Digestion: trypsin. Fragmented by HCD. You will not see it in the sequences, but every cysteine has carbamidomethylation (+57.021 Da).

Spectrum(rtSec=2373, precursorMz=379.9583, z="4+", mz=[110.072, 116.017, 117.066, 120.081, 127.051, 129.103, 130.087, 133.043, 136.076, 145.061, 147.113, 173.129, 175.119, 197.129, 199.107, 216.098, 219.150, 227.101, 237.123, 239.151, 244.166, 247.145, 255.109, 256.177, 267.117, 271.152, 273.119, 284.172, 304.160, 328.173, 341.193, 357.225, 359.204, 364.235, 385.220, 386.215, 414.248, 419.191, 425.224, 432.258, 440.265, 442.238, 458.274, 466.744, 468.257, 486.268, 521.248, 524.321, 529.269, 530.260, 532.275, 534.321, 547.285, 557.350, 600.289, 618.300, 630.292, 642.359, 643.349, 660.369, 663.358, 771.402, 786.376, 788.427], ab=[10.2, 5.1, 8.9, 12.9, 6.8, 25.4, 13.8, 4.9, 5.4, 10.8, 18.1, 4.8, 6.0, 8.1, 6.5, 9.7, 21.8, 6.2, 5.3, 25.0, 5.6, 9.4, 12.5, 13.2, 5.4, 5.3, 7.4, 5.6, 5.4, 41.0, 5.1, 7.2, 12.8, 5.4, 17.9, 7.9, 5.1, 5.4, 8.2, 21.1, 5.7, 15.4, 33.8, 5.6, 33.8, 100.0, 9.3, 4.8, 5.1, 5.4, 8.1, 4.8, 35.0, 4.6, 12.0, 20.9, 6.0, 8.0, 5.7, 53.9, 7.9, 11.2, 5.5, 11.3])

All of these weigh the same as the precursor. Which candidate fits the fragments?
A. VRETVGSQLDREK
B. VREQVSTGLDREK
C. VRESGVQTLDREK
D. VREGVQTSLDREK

A: VRETVGSQLDREK.

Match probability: 99%
What each peak is:
117.066	int(GS-CO)
127.051	int(GS-H2O)
129.103	y1-H2O
130.087	y1-NH3
145.061	int(GS)
147.113	y1
216.098	int(SQ)
239.151	b2-NH3
255.109	int(GSQ-H2O)
256.177	b2
273.119	int(GSQ)
357.225	a3
385.220	b3
414.248	y3-H2O
432.258	y3
458.274	a4
466.744	y8^2+
468.257	b4-H2O
486.268	b4
529.269	y4-H2O
530.260	y4-NH3
547.285	y4
642.359	b6
643.349	y5-NH3
660.369	y5
771.402	y6-NH3
788.427	y6